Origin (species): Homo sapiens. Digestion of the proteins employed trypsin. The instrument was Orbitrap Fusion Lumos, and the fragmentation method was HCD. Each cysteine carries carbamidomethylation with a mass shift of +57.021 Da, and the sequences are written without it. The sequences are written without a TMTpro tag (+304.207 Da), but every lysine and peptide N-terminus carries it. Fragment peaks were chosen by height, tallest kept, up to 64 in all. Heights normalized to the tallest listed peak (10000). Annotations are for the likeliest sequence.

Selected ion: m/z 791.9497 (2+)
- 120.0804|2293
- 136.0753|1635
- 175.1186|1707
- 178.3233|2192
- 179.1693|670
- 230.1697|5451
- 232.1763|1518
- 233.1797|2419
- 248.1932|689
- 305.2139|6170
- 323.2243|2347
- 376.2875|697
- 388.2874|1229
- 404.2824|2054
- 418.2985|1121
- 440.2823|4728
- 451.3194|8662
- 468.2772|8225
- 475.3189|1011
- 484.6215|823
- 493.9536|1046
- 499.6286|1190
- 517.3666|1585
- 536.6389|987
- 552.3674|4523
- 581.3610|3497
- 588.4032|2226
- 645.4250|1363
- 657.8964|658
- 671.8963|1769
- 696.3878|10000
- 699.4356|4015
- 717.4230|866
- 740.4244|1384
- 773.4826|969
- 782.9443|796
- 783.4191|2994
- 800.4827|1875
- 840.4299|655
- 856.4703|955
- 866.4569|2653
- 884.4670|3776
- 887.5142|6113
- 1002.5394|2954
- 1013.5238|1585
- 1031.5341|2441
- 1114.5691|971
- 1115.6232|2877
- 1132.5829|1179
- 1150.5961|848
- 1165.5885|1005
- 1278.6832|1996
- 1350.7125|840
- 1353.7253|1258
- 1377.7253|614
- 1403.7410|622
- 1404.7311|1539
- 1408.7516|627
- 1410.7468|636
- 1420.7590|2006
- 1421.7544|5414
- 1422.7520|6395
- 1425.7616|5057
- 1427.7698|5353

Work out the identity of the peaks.
120.0804: Imm-F, 136.0753: Imm-Y, 305.2139: intact tag, 440.2823: a1+, 451.3194: y1+, 468.2772: b1+, 552.3674: y2+, 581.3610: b2+, 696.3878: b3+, 699.4356: y3+, 782.9443: parent-H2O++, 783.4191: b4+, 800.4827: y4+, 856.4703: a5+, 866.4569: b5-H2O+, 884.4670: b5+, 887.5142: y5+, 1002.5394: y6+, 1013.5238: b6-H2O+, 1031.5341: b6+, 1114.5691: b7-H2O+, 1115.6232: y7+, 1132.5829: b7+

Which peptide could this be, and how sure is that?
YLDSTFTK
Posterior probability: 99%